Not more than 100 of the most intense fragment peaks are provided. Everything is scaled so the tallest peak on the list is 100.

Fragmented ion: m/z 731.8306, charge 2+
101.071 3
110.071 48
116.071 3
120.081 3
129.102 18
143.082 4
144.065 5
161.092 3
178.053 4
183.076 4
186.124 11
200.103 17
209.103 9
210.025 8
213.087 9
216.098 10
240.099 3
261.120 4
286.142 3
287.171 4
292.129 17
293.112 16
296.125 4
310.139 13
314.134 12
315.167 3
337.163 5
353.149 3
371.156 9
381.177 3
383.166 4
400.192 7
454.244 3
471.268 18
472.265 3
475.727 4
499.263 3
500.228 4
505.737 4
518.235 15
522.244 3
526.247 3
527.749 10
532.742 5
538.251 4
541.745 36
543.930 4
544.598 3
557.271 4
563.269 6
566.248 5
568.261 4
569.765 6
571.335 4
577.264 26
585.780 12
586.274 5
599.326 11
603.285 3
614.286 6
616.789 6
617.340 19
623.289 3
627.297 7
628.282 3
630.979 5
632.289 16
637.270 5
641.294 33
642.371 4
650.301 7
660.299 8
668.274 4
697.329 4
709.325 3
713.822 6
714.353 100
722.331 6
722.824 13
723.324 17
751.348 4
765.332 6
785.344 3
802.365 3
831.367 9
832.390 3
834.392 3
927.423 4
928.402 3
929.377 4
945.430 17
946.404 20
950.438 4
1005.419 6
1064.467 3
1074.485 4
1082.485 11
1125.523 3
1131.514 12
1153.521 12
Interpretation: (+42.01)-TSTGKDGGAQHAQY
Est. probability: 99%
Other candidates: none close
Modified residues: acetylation on the N-terminus
Elemental formula: C60H91N19O24
Monoisotopic mass: 1461.6484 Da
Precursor mass error: -1.2 ppm
Explained intensity: 53%
Observed mass: 1461.647 Da
Order taken from the database: G7-Q10
Fragment ions:
  101.071 immonium Q
  110.071 immonium H
  116.071 a1
  144.065 b1
  186.124 GK internal
  200.103 AQ internal
  209.103 HA internal
  213.087 b2-H2O
  287.171 TGK internal
  292.129 y2-H2O
  293.112 y2-NH3
  310.139 y2
  314.134 b3-H2O
  337.163 AQH internal
  371.156 b4-H2O
  381.177 y3
  518.235 y4
  532.742 b11-H2O²⁺
  541.745 b11²⁺
  568.261 b12-H2O²⁺
  577.264 b12²⁺
  616.789 y12²⁺
  632.289 b6
  641.294 b13²⁺
  660.299 y13²⁺
  722.824 precursor-H2O²⁺
  723.324 precursor-NH3²⁺
  831.367 y8
  927.423 b10-H2O
  928.402 b10-NH3
  929.377 y9-NH3
  945.430 b10
  946.404 y9
  1064.467 b11-H2O
  1074.485 y10
  1082.485 b11
  1125.523 a12
  1131.514 y11
  1153.521 b12

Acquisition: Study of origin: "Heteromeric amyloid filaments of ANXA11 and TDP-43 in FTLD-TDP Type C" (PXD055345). Organism of origin: Homo sapiens. The sample: material: prefrontal cortex, sarkosyl-insoluble filament extract; clinical group: FTLD-TDP type C; extract: sarkosyl-insoluble, chymotrypsin digest; fraction: 1. The sample was digested using chymotrypsin. For these measurements the instrument was Q Exactive Plus and fragmentation was done by HCD.